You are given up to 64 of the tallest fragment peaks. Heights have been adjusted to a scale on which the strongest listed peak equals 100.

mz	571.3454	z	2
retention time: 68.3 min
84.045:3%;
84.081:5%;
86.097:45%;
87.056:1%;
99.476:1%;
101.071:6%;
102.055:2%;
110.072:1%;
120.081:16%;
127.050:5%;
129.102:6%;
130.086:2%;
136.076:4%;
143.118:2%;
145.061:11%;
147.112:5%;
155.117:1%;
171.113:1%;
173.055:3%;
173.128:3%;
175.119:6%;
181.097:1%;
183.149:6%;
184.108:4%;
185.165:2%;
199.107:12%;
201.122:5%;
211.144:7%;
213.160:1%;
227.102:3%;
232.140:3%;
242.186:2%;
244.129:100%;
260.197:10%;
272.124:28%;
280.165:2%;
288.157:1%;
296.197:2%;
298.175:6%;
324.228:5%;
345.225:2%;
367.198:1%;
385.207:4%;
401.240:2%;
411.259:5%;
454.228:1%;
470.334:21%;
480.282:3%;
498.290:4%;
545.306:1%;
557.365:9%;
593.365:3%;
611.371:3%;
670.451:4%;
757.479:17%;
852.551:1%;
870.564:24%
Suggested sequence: D(cam)VLSLSPILK - possible, 45%; or (cam)-DVLSLSPILK - possible, 45%
Protein match: Uncharacterized protein (PHATR_43934, B5Y4T6) | Position in protein: 113-122 | Organism: Phaeodactylum tricornutum | Neutral mass: 1140.676 Da
Annotated peaks (best match):
mz,ion
84.081,Imm-K-NH3
86.097,Imm-L/I
129.102,y1-H2O
130.086,y1-NH3
145.061,a1
147.112,y1
173.128,internal LS-CO
183.149,internal PI-CO
185.165,internal VL-CO
201.122,internal LS
211.144,internal PI
213.160,internal VL
242.186,y2-H2O
244.129,a2
260.197,y2
272.124,b2
280.165,internal LSP-H2O
288.157,internal SLS
298.175,internal LSP
324.228,internal PIL
367.198,b3-H2O
385.207,b3
401.240,internal LSLS
411.259,internal LSPI
454.228,b4-H2O
470.334,y4
557.365,y5
670.451,y6
757.479,y7
852.551,y8-H2O
870.564,y8

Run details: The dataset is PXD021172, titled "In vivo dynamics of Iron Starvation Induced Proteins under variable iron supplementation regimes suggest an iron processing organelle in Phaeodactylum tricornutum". Derived from Phaeodactylum tricornutum. Digest: trypsin. The data come from Q Exactive Plus.